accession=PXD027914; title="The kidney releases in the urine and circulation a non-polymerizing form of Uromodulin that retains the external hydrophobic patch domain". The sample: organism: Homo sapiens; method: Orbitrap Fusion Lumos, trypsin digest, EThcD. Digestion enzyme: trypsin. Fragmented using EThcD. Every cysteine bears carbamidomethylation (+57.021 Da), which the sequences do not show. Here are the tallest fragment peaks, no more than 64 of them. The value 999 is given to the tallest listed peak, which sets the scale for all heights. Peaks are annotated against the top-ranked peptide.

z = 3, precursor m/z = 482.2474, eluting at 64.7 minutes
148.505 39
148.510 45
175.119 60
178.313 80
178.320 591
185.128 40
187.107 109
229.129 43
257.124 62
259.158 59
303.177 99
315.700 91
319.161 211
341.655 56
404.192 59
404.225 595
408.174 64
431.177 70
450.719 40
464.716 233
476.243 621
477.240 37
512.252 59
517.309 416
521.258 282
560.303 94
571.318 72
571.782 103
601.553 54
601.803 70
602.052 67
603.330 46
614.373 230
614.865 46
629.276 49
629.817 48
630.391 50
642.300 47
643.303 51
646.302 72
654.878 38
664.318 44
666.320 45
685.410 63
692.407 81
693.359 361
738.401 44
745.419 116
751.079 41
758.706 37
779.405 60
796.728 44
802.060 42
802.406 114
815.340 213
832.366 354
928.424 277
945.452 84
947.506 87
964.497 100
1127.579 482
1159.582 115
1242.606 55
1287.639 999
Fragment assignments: [(175.119, "y(1)"), (187.107, "b(2)"), (259.158, "y(4)++"), (303.177, "y(2)"), (315.700, "y(5)++"), (319.161, "c(3)"), (404.225, "y(3)"), (431.177, "b(4)"), (476.243, "parent-H2O+++"), (517.309, "y(4)"), (614.373, "z(5)"), (629.276, "b(6)"), (629.817, "y(11)++"), (630.391, "y(5)"), (646.302, "c(6)"), (745.419, "y(6)"), (815.340, "b(8)"), (832.366, "c(8)"), (928.424, "b(9)"), (945.452, "c(9)"), (1127.579, "z(10)"), (1159.582, "c(11)"), (1242.606, "z(11)"), (1287.639, "c(12)")]
Proposed sequence: VSDEPTADLLTQR
Probability: 99%
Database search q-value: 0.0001; Precursor neutral mass: 1443.720 Da